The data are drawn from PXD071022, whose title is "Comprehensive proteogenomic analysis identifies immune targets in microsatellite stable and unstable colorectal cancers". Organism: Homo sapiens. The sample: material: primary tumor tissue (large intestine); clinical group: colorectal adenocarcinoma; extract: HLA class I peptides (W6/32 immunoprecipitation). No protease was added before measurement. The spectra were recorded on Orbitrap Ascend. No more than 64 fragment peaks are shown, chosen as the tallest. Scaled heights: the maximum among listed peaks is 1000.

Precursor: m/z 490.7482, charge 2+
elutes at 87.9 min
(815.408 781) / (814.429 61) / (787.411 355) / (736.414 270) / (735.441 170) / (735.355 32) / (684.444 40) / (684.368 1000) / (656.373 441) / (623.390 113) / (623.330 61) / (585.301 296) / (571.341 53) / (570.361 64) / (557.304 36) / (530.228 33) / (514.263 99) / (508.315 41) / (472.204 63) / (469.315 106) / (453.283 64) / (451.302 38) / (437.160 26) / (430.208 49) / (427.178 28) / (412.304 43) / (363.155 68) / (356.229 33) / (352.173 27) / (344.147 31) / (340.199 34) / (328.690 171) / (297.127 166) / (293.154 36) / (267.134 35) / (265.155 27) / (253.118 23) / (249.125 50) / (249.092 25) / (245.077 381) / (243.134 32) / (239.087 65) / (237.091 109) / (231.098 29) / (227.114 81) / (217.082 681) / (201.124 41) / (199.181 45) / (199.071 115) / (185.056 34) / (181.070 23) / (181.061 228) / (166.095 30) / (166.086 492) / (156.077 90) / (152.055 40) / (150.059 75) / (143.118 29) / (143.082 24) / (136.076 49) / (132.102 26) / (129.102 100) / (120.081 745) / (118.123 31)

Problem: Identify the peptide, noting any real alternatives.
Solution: {"DELRAVMF": 0.99}

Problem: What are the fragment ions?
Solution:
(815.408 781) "b7" / (814.429 61) "?" / (787.411 355) "a7" / (736.414 270) "y6" / (735.441 170) "?" / (735.355 32) "?" / (684.444 40) "?" / (684.368 1000) "b6" / (656.373 441) "a6" / (623.390 113) "?" / (623.330 61) "y5" / (585.301 296) "b5" / (571.341 53) "?" / (570.361 64) "?" / (557.304 36) "a5" / (530.228 33) "?" / (514.263 99) "b4" / (508.315 41) "?" / (472.204 63) "?" / (469.315 106) "?" / (453.283 64) "?" / (451.302 38) "?" / (437.160 26) "?" / (430.208 49) "?" / (427.178 28) "?" / (412.304 43) "?" / (363.155 68) "?" / (356.229 33) "?" / (352.173 27) "?" / (344.147 31) "?" / (340.199 34) "?" / (328.690 171) "?" / (297.127 166) "y2" / (293.154 36) "b5^2" / (267.134 35) "?" / (265.155 27) "?" / (253.118 23) "?" / (249.125 50) "b4-NH3^2" / (249.092 25) "?" / (245.077 381) "b2" / (243.134 32) "int(EL)" / (239.087 65) "?" / (237.091 109) "?" / (231.098 29) "?" / (227.114 81) "?" / (217.082 681) "a2" / (201.124 41) "?" / (199.181 45) "?" / (199.071 115) "?" / (185.056 34) "?" / (181.070 23) "?" / (181.061 228) "?" / (166.095 30) "?" / (166.086 492) "y1" / (156.077 90) "?" / (152.055 40) "?" / (150.059 75) "?" / (143.118 29) "?" / (143.082 24) "?" / (136.076 49) "?" / (132.102 26) "?" / (129.102 100) "?" / (120.081 745) "imm F" / (118.123 31) "?"
Likely interfering peptide: DEGGLKLTF [z=2] - y2 267.13, b5 472.20, y4 508.32, y7 735.44, b8 814.43